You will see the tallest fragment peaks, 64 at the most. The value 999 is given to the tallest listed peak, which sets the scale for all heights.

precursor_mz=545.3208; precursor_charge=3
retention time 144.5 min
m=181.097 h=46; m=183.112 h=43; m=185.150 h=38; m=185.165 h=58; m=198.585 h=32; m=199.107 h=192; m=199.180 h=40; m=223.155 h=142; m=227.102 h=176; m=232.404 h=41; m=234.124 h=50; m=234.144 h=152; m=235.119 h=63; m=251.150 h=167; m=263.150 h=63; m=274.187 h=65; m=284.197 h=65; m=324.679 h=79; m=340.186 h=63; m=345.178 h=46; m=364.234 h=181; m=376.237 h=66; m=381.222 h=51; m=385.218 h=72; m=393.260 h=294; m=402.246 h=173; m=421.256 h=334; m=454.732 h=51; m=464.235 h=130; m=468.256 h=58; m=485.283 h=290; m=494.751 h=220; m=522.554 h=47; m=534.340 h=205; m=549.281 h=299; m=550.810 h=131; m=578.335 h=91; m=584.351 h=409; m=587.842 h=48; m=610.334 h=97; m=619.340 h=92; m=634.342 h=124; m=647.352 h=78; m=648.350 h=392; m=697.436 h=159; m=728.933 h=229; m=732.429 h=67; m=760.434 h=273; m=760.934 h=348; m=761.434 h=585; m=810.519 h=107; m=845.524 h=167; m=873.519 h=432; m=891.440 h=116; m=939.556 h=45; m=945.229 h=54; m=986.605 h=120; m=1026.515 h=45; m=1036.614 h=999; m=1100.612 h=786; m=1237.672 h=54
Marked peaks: 1036.614: y9-CH4SO, 1100.612: y9, 761.434: y6, 873.519: b8, 584.351: y5-CH4SO, 648.350: y5, 760.934: y13(2+), 421.256: int GILH, 549.281: y4, 485.283: y4-CH4SO, 760.434: b7, 728.933: y13-CH4SO(2+), 534.340: b5, 199.107: int PE-CO, 364.234: int ILH, 227.102: int PE, 402.246: y3, 251.150: int LH, 845.524: a8, 697.436: y6-CH4SO, 223.155: int LH-CO, 550.810: y9(2+), 986.605: b9, 810.519: y7-CH4SO, 610.334: y10-H2O(2+), 619.340: y10(2+), 324.679: y5(2+), 385.218: y3-NH3, 732.429: y12(2+), 284.197: b3, 274.187: y2, 340.186: int PEI, 235.119: int HP, 1237.672: y10, 381.222: y6(2+), 939.556: y8-CH4SO
First choice: LGILHPEIIVM[Oxidation]QVR
Certainty: almost certain
Also possible: n/a
Modified residues: oxidation on M11
Molecular formula: C74H128N20O19S
Theoretical neutral mass: 1632.9385 Da
Matched intensity: 80%
Cleavages seen: 11 of 13
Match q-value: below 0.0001
From protein: Pyruvate, phosphate dikinase (ppd, Q8KBV0)
Location: 713-726
Protein's organism: Chlorobaculum tepidum
Precursor neutral mass: 1632.941 Da
Residues whose order the peaks leave open: P6-E7, V13-R14

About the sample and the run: This one is from Chlorobaculum tepidum TLS. Recorded for this sample: material: whole cell lysate; time: 20 hours post incubation. The proteins underwent trypsin digestion. Fragmentation was carried out by HCD.